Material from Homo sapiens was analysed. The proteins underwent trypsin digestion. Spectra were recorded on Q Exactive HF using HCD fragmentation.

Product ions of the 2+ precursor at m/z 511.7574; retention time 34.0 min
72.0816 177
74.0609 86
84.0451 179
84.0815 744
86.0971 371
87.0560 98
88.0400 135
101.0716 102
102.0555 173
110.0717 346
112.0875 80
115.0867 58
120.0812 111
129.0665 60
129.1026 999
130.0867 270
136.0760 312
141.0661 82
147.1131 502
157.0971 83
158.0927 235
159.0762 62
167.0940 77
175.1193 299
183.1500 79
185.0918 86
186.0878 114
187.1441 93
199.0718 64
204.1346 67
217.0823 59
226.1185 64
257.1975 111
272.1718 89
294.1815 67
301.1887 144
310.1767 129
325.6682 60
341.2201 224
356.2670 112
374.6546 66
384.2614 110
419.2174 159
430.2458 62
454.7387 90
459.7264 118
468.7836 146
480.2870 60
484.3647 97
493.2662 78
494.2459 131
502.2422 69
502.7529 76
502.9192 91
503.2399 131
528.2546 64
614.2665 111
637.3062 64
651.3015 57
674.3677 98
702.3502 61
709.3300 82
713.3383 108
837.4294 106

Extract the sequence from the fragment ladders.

A neutral mass of 1021.500 Da follows from the precursor at m/z 511.7574 with charge 2+.

y series, read from the C-terminus, beginning at water plus a proton (19.018):
y1 147.1131: +128.0953 = K
y2 310.1767: +163.0636 = Y
y4 480.2870: +170.1103 = maybe A + V, or G + L/I; order not shown
y5 674.3677: +194.0807 = H(+57.02)
y6 837.4294: +163.0617 = Y
Difference between MH+ and the last y ion: 185.08 = maybe A + N, or G + Q; order not shown

b series, read from the N-terminus, starting from a proton (1.007):
b2 186.0878: +185.0805 = maybe A + N, or G + Q; order not shown
b? 614.2665: +428.1787 = residues not identified by this step
b? 713.3383: +99.0718 = V
Delta mass, final b ion to full peptide (MH+ minus water): 291.16 = maybe K + Y; order not shown

From b 614.2665, y 480.2870 and the neutral mass: 71.04 = A

Together the steps give [185.0805 Da]YH(+57.02)AVYK, with each open stretch written as its mass.

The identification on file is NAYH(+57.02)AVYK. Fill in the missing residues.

NA weighs 185.080, for the gap of 185.0805.
Calculated mass 1021.498 Da; observed 1021.500 Da.

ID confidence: probable, 90%
Peak identities:
72.0816 imm. V
84.0815 imm. K-NH3
87.0560 a1
110.0717 imm. H
129.1026 y1-H2O
130.0867 y1-NH3
136.0760 imm. Y
147.1131 y1
158.0927 a2
186.0878 b2
310.1767 y2
419.2174 y6++
454.7387 y7++
480.2870 y4
502.7529 precursor-H2O++
503.2399 precursor-NH3++
528.2546 internal YH(+57.02)AV
614.2665 b5
674.3677 y5
713.3383 b6
837.4294 y6